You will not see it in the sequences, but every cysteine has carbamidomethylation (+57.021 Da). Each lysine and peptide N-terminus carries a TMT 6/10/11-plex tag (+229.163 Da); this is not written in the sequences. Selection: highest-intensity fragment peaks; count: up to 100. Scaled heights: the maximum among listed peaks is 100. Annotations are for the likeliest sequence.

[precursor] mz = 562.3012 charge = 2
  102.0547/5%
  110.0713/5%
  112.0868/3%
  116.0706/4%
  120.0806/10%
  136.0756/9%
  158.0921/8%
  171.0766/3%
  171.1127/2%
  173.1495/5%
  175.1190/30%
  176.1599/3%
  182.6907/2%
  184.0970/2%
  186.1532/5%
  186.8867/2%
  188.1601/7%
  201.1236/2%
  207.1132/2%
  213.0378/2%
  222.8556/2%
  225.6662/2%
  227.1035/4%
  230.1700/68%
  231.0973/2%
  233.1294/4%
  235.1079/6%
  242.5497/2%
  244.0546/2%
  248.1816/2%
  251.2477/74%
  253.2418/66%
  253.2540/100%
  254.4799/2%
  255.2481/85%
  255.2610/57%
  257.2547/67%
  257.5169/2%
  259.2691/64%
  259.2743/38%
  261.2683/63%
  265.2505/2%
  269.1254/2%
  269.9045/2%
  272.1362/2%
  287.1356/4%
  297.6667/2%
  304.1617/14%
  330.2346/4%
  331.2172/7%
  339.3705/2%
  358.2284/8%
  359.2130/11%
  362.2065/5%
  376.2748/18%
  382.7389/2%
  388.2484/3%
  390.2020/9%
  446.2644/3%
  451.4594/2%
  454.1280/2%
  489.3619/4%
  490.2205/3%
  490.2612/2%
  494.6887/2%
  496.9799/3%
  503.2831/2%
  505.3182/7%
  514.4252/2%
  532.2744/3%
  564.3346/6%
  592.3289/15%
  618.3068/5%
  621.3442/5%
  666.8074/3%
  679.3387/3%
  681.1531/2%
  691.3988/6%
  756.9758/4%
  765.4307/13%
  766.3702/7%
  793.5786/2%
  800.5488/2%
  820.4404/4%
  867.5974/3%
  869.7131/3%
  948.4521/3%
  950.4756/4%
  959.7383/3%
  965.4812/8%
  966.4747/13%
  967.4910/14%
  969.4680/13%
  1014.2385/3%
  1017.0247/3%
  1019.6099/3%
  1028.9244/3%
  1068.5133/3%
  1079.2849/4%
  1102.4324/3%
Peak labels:
  230.1700 cleaved tag
  175.1190 y1
  592.3289 b3
  304.1617 y2
  120.0806 imm. F
  158.0921 y1-NH3
  358.2284 b1
  766.3702 y6
  564.3346 a3
  691.3988 b4
  102.0547 imm. E
  287.1356 y2-NH3
  330.2346 a1
  820.4404 b5
  112.0868 imm. R-NH3
  679.3387 y5
  532.2744 y4
Suggested sequence: QSFVEER
Posterior probability: 0.90
Could also be: none found
Modifications: only the fixed ones
Chemical formula: C46[13C]4H79N12[15N]O16
Share of listed intensity explained: 18%
Backbone bonds with an ion: 6 of 6
Protein: CTP synthase (MGAL_10B083996, A0A8B6CP36)
Residues: 709-715
Taxon: Mytilus galloprovincialis
Order not shown by the fragments: none

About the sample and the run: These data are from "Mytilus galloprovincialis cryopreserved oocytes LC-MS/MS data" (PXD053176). Sample from Mytilus galloprovincialis. Conditions of this sample: material: oocytes; multiplexed conditions: seawater control, DMSO 1.5 M, ethylene glycol 1.5 M, each cryoprotectant with flash freezing or monitored slow freezing; fraction: 2. The peptides result from digestion with trypsin. Data acquired on LTQ Orbitrap Elite.